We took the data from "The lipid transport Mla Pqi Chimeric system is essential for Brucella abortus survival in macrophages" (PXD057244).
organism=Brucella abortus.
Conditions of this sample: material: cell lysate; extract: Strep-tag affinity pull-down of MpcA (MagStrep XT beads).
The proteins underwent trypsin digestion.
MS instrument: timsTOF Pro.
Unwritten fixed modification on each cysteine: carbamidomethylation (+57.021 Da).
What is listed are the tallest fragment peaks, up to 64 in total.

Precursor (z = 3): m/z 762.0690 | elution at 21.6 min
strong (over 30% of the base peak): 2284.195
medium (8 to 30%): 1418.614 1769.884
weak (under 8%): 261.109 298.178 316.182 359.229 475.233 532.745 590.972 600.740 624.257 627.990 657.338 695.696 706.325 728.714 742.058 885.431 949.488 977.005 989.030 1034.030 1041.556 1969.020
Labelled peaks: 475.233 [y4], 706.325 [y7], 532.745 [y10(2+)], 1769.884 [y17], 885.431 [y17(2+)], 949.488 [y18(2+)], 1969.020 [y19], 1041.556 [y20(2+)], 316.182 [b3], 1034.030 [b20(2+)], 298.178 [b3-H2O], 2284.195 [parent]
Putative IDs:
1. TTIAKPAVRPANPNFSSGPCAK - 0.90
Modifications: only the fixed ones
Chemical formula: C99H162N30O30S
Precursor error: +2.5 ppm
Explained intensity: 86%
Cleavages seen: 8 of 21
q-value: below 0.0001
Organism: Brucella abortus
Order taken from the database: P6-N12, P13-F15, S16-G18, P19-C20, A21-K22